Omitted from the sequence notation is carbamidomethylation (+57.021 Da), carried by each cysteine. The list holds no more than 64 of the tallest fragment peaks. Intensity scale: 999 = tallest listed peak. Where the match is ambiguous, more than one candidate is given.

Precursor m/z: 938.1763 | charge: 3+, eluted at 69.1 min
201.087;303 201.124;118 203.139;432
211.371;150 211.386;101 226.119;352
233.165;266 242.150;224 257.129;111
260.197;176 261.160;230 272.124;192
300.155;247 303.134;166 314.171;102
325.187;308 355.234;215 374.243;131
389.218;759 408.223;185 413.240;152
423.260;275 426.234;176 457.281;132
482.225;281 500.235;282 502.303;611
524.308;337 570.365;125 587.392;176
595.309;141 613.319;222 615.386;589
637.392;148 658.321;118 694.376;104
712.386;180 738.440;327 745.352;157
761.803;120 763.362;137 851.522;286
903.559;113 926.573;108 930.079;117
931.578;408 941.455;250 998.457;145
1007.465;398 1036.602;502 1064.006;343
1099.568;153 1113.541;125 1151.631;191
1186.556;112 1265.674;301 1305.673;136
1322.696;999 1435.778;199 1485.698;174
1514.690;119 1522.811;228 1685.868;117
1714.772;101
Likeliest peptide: FLQLLPQVTSYSIGNDGQLTLTYLK (confidence 0.99)
Modifications: none
Formula: C130H206N30O39
Mass error: +0.4 ppm
Backbone bonds with an ion: 17 of 24
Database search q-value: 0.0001
Protein's organism: Synechocystis sp.
Annotated peaks:
ion	m/z
y2	260.20
y3	423.26
y4	524.31
y5	637.39
y6	738.44
y7	851.52
y9	1036.60
y10	1151.63
y11	1265.67
y12	1322.70
y13	1435.78
y14	1522.81
y15	1685.87
y20++	1099.57
b2	261.16
b3	389.22
b4	502.30
b5	615.39
y12-NH3	1305.67
a2	233.17
a5	587.39
VT internal	201.12
PQ internal	226.12
LQ internal	242.15
PQV internal	325.19
LQL internal	355.23
PQVT internal	426.23

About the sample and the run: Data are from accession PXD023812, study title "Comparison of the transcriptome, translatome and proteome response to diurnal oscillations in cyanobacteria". The sample under study is from Synechocystis sp. PCC 6803 substr. GT-I. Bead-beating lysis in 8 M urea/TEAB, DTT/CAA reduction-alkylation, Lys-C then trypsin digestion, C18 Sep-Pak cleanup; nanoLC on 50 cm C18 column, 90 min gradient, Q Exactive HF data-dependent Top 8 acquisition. Experimental condition: strain: PCC 6803 substrain GT-I; material: cells; medium: BG-11; setting: turbidostat photobioreactor, artificial day-night light regime, 7% CO2. The enzyme used for digestion was trypsin. Peptides were fragmented with HCD and the spectra were recorded on Q Exactive HF.